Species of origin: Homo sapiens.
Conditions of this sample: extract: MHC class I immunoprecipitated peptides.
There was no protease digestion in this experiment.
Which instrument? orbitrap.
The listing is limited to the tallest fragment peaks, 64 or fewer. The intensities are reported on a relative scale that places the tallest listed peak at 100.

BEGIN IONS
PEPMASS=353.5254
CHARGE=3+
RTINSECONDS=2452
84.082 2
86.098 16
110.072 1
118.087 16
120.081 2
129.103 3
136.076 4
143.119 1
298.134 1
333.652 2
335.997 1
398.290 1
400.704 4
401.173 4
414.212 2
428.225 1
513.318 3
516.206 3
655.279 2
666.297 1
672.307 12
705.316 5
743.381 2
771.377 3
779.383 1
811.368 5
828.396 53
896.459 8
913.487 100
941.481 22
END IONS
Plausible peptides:
#1 REDDRVGLV	almost certain, 99%
Molecular formula: C43H75N15O16
Monoisotopic mass: 1057.5516 Da
Intensity explained: 83%
From protein: Cation-independent mannose-6-phosphate receptor (IGF2R, P11717)
Residues: 2446-2454
Organism: Homo sapiens
Peak labels: 913.487: a8+ | 828.396: b7+ | 941.481: b8+ | 118.087: y1+ | 86.098: L/I immonium | 672.307: b5+ | 811.368: b7-NH3+ | 771.377: b6+ | 516.206: b4+ | 743.381: a6+ | 655.279: b5-NH3+ | 428.225: internal DRVG